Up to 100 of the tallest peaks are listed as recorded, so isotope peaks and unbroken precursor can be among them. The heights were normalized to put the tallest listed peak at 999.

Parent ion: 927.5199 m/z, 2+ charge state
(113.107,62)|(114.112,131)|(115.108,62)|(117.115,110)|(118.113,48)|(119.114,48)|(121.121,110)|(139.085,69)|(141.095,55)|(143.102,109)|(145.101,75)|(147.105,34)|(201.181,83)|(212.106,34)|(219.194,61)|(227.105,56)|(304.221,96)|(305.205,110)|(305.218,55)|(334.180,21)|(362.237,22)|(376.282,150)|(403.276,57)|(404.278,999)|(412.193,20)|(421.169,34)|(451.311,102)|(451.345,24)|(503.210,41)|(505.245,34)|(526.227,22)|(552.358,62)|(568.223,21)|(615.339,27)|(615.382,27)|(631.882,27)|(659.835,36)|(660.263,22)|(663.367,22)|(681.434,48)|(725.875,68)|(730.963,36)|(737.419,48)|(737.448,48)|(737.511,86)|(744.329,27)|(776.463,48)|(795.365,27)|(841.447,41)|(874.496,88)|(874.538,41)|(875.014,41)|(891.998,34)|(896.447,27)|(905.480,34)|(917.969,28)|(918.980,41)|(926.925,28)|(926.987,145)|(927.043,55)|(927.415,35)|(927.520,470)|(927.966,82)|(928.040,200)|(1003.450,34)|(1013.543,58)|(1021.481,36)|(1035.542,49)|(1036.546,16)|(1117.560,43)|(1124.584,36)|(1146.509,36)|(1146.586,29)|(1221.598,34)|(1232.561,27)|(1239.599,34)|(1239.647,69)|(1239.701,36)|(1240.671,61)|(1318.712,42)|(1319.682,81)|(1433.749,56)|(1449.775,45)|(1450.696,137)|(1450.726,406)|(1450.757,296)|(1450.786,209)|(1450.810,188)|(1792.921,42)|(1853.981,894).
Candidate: [iTRAQ8plex]-VPNPEFEGQTK[iTRAQ8plex] 0.98
Modified residues: an iTRAQ 8-plex tag on the N-terminus and an iTRAQ 8-plex tag on K11
Elemental formula: C69[13C]14H132N20[15N]2O25
Precursor error: +5.8 ppm
Explained intensity: 33%
Bonds covered: 6 of 10
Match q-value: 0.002
Observed mass: 1853.025 Da
Residues whose order the peaks leave open: P2-N3, P4-E5, F6-E7, G8-Q9
What each peak is: 113.107 is reporter | 114.112 is reporter | 115.108 is reporter | 117.115 is reporter | 118.113 is reporter | 119.114 is reporter | 121.121 is reporter | 376.282 is a1 | 404.278 is b1 | 451.311 is y1 | 503.210 is internal PEFE | 552.358 is y2 | 615.382 is b3 | 725.875 is y10²⁺ | 737.448 is y4 | 918.980 is precursor-NH3²⁺ | 1013.543 is y6 | 1117.560 is b7 | 1124.584 is y7-H2O | 1239.647 is y8 | 1433.749 is y10-NH3 | 1450.757 is y10

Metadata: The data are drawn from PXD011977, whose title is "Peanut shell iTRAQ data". Sampled organism(s): Arachis hypogaea. For digestion, trypsin was used. Data were collected on TripleTOF 5600.